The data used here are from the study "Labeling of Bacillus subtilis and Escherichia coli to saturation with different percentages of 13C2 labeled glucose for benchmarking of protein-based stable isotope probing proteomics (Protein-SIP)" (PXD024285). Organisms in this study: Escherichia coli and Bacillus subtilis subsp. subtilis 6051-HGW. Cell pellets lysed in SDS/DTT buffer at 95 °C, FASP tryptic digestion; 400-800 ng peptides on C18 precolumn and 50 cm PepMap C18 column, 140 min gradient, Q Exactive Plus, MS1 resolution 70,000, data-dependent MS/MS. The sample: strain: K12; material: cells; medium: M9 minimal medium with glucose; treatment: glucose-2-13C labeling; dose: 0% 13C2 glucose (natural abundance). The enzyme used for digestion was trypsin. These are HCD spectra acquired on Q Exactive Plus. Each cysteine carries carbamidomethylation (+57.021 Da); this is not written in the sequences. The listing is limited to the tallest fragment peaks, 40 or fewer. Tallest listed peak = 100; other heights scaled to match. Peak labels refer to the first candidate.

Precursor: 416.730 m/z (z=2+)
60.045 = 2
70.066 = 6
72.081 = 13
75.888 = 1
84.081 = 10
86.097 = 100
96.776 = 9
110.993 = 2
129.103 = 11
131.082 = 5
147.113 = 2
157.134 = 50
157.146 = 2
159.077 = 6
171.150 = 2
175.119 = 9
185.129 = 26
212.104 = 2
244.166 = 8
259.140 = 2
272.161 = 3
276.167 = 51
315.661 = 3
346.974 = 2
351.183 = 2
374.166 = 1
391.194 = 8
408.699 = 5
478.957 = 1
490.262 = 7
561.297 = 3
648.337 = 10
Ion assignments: 175.119 (y1) | 276.167 (y2) | 391.194 (y3) | 490.262 (y4) | 561.297 (y5) | 648.337 (y6) | 185.129 (b2) | 272.161 (b3) | 259.140 (y2-NH3) | 374.166 (y3-NH3) | 315.661 (y6-H2O^2+) | 351.183 (y7-H2O^2+) | 157.134 (a2) | 244.166 (a3) | 131.082 (internal AS-CO) | 159.077 (internal AS) | 60.045 (imm. S) | 72.081 (imm. V) | 86.097 (imm. L/I)
Interpretation: LASAVDTR, firm, 99%
Molecular formula: C34H61N11O13; Calculated monoisotopic mass: 831.4450 Da; Intensity explained: 85%; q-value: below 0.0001; Protein match: Phospho-2-dehydro-3-deoxyheptonate aldolase, Trp-sensitive (aroH, Q8X5W4); Protein positions: 340-347; Neutral mass: 831.445 Da; Order not shown by the fragments: L1-A2